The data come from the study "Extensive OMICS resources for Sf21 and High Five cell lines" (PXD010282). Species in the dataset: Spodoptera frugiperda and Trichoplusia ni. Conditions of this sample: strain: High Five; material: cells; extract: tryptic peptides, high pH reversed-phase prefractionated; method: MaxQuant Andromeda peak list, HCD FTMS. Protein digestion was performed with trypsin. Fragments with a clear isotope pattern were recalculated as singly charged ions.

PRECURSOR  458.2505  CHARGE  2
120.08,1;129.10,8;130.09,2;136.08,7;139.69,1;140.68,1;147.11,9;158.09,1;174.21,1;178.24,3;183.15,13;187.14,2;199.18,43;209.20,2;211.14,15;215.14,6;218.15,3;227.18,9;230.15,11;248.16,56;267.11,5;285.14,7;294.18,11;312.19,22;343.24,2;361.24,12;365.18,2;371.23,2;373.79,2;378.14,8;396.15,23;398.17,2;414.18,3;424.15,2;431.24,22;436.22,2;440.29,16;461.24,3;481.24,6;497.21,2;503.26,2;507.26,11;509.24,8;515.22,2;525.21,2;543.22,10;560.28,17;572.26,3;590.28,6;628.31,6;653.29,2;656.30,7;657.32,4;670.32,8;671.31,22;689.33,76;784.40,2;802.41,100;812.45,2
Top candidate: ILEEHFK, 99%
Modified residues: none
Mass error: +0.3 ppm
Intensity explained: 60%
Backbone bonds with an ion: 6 of 6
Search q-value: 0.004
From protein: UBX domain-containing protein 4 (LOC113504322, A0A7E5WNQ9)
Position in protein: 111-117
Taxon: Trichoplusia ni
Neutral mass: 914.486 Da
Marked peaks:
120.08,immonium F
129.10,y1-H2O
130.09,y1-NH3
147.11,y1
199.18,a2
227.18,b2
267.11,int(EH)
285.14,int(HF)
294.18,y2
378.14,int(EEH-H2O)
396.15,int(EEH)
414.18,int(EHF)
431.24,y3
509.24,int(LEEH)
543.22,int(EEHF)
560.28,y4
671.31,y5-H2O
689.33,y5
784.40,y6-H2O
802.41,y6